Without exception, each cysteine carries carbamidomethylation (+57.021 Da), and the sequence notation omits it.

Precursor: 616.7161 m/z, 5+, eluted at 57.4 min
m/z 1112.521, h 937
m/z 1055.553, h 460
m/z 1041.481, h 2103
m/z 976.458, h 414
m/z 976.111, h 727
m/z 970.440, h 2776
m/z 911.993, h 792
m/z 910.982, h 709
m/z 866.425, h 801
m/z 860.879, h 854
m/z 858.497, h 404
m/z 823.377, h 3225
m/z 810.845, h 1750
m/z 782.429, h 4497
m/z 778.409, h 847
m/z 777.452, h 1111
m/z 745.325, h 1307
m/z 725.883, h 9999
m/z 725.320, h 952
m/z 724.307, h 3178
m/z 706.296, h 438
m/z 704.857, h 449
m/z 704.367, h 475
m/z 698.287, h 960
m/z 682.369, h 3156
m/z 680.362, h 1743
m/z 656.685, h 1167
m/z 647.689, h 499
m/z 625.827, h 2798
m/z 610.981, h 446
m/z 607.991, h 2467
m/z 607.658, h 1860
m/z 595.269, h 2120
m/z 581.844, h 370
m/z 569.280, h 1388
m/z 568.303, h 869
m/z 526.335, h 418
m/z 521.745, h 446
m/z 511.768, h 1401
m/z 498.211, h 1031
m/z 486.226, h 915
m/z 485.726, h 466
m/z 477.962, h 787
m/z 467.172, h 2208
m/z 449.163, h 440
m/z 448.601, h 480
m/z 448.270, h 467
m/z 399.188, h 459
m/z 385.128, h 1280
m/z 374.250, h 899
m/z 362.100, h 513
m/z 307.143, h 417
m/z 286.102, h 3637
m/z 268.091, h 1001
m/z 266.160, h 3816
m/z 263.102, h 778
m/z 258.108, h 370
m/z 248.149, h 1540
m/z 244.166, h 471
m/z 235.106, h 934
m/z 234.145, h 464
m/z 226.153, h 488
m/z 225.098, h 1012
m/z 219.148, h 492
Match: HKPKATKEQLKAVMDDFAAFVEKCCK
Conf.: 0.90
Could also be: none in contention
Theoretical neutral mass: 3078.5453 Da
Mass error: -0.4 ppm
Share of listed intensity explained: 42%
From protein: Albumin (ALB, P02768)
Taxon: Homo sapiens
Precursor neutral mass: 3078.544 Da
Peak annotations: 307.143 -> y2, 467.172 -> y3, 595.269 -> y4, 724.307 -> y5, 823.377 -> y6, 970.440 -> y7, 485.726 -> y7++, 1041.481 -> y8, 1112.521 -> y9, 745.325 -> y12++, 810.845 -> y13++, 266.160 -> b2, 910.982 -> b16++, 607.658 -> b16+++, 656.685 -> b17+++, 680.362 -> b18+++, 1055.553 -> b19++, 449.163 -> y3-H2O, 706.296 -> y5-H2O, 248.149 -> b2-H2O, 362.100 -> internal MDD, 526.335 -> internal PKATK, 607.991 -> b16+++ iso1

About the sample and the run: The sample is from Homo sapiens. Sample details: material: urine; method: MStern blot, Q Exactive, 75 min gradient, DDA. Digest: trypsin. The technique used to fragment the peptides was HCD.